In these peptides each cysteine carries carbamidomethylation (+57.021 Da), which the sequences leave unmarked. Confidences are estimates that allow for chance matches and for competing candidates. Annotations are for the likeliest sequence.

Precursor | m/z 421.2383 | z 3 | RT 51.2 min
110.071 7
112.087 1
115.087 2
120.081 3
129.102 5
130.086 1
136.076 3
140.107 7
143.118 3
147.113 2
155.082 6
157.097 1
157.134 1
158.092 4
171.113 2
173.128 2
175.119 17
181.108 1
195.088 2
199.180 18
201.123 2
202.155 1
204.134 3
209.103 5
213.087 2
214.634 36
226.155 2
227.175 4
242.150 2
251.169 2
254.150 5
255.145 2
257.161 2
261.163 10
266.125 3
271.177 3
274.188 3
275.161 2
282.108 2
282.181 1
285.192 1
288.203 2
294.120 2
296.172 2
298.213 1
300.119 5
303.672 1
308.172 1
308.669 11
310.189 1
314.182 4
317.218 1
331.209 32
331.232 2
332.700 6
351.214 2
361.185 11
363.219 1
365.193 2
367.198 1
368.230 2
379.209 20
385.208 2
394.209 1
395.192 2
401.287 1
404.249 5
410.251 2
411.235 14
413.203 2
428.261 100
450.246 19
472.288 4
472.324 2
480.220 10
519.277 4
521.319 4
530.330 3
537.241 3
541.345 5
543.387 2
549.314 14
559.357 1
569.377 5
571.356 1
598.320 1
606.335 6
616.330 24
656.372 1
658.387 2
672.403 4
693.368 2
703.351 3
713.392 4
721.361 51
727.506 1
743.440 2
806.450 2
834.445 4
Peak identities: y_4+ (428.26), b_7+ (721.36), y_4++ (214.63), y_3+ (331.21), b_3+ (379.21), b_4+ (450.25), y_1+ (175.12), b_5+ (549.31), y_4-NH3+ (411.24), b_7++ (361.19), imm. H (110.07), internal PG (155.08), b_6+ (606.34), internal VG-CO (129.10), internal HA (209.10), internal PGV (254.15), y_5+ (541.35), a_5+ (521.32), y_1-NH3+ (158.09), b_8+ (834.45), y_3-NH3+ (314.18), y_7+ (713.39), internal GHA (266.13), y_2+ (274.19), b_7-H2O+ (703.35), y_5++ (271.18), internal AV-CO (143.12), internal VGDI (385.21), a_8+ (806.45), internal AV (171.11), internal GH (195.09), y_4-H2O+ (410.25), b_5++ (275.16), a_3+ (351.21), internal GHAV (365.19), a_7+ (693.37), y_2-NH3+ (257.16), b_2+ (242.15), internal VG (157.10), internal HAV (308.17), b_6++ (303.67), a_1+ (157.13), y_6+ (656.37), imm. R-NH3 (112.09), internal HA-CO (181.11)
Candidate: K[Propionyl]GHAVGDIPGVR
Estimated probability: 0.70
Other candidates: [Propionyl]-KGHAVGDIPGVR 0.15
Source protein: Small ribosomal subunit protein uS12 (RPS23, P62266)
Protein positions: 108-119
Species: Homo sapiens
Observed mass: 1260.693 Da

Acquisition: Species in the dataset: Escherichia coli and Homo sapiens. Experimental condition: strain: A549; material: cells; treatment: 4% formaldehyde fixation; dose: 1 mM labeling reagent; time: 30 min labeling; medium: Ham's F-12K with 10% FBS. Digested with trypsin. The instrument was Orbitrap Eclipse, and the fragmentation method was HCD.